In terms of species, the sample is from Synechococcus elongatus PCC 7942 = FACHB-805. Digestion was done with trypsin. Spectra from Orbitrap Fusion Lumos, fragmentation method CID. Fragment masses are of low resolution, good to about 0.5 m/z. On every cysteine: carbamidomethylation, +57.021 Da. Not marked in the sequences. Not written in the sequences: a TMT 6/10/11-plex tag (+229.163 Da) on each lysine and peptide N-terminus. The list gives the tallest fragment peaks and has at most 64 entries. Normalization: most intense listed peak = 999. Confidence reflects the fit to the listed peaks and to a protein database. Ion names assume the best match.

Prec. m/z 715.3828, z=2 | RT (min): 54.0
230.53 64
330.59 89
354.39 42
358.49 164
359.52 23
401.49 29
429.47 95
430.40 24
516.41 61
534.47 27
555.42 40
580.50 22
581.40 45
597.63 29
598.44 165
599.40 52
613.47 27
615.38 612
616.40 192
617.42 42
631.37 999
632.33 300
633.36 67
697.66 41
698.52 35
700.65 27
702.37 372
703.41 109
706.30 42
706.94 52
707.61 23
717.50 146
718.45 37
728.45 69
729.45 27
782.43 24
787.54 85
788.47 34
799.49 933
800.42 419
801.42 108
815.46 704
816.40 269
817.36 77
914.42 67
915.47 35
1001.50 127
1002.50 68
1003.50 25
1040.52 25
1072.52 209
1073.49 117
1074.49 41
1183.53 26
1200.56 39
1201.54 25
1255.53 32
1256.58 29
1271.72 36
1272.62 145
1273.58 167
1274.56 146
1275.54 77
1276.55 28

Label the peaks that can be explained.
615.38 (y5), 728.45 (y6), 799.49 (y7), 914.42 (y8), 1001.50 (y9), 1072.52 (y10), 429.47 (b2), 516.41 (b3), 631.37 (b4), 702.37 (b5), 815.46 (b6), 1040.52 (b8), 598.44 (y5-NH3), 782.43 (y7-NH3), 613.47 (b4-H2O), 787.54 (a6), 430.40 (b2 isotope), 599.40 (y5-NH3 isotope), 616.40 (y5 isotope), 632.33 (b4 isotope), 703.41 (b5 isotope), 729.45 (y6 isotope), 800.42 (y7 isotope), 816.40 (b6 isotope), 915.47 (y8 isotope), 1002.50 (y9 isotope), 1073.49 (y10 isotope)

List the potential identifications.
QASDAIPQQSR
Probability: 99%
Could also be: none

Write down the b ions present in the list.
b2, b3, b4, b5, b6 and b8.

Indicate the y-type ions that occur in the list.
y5, y6, y7, y8, y9 and y10.